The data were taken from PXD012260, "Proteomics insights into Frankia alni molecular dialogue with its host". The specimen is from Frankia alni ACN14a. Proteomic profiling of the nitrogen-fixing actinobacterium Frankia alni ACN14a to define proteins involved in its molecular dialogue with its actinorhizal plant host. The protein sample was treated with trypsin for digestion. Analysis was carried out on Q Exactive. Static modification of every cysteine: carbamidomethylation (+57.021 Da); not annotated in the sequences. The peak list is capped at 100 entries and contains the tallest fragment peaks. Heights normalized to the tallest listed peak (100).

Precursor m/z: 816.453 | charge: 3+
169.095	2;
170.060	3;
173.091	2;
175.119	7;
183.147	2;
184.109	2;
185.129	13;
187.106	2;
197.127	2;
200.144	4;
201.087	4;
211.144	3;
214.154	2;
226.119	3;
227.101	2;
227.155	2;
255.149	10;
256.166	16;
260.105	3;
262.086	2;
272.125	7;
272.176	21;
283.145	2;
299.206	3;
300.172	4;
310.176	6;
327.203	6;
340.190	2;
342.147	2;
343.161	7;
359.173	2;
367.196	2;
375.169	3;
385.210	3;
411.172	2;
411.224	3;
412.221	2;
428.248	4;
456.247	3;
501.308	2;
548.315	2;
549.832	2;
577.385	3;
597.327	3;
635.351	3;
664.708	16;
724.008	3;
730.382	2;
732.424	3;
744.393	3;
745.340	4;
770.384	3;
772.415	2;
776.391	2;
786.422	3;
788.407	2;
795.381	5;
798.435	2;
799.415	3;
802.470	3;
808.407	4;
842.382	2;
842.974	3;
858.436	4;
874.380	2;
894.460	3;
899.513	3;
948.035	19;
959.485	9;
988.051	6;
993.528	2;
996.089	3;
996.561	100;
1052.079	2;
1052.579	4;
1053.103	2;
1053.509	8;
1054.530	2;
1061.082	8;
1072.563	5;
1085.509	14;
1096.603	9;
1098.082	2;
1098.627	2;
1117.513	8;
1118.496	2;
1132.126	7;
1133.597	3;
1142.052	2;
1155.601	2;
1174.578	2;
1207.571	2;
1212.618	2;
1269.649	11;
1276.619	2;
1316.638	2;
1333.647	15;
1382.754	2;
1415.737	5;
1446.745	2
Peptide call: ALAAEPPIIRPPEVVVCSPYLR, secure
Intensity explained: 51%
Bond coverage: 15 of 21
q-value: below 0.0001
Protein: Phosphoglycerate mutase 2 protein (FRAAL0174, Q0RU90)
Observed mass: 2446.337 Da
Residues whose order the peaks leave open: A1-L2, P11-V14, P19-L21
Matched peaks:
173.091 → int(AE-CO)
175.119 → y1
185.129 → b2
201.087 → int(AE)
211.144 → int(PI)
227.101 → int(EP)
256.166 → b3
260.105 → int(VC)
272.125 → int(AAE)
299.206 → a4
327.203 → b4
359.173 → int(VVC)
385.210 → int(LAAE)
428.248 → a5
456.247 → b5
548.315 → y4
577.385 → int(PPIIR)
635.351 → y5
786.422 → y13 2+
795.381 → y6
842.974 → y14 2+
894.460 → y7
899.513 → y15 2+
948.035 → y16 2+
988.051 → y17-NH3 2+
993.528 → y8
996.561 → y17 2+
1052.079 → y18-H2O 2+
1052.579 → y18-NH3 2+
1061.082 → y18 2+
1096.603 → y19 2+
1132.126 → y20 2+
1415.737 → y12
Likely interfering peptide: WLGGM[Oxidation]LTNFSTVYK (2+), giving b2 300.172, y2 310.176, y5 597.327, y6 744.393, y7 858.436, y8 959.485, y9 1072.563, y11 1276.619, y12 1333.647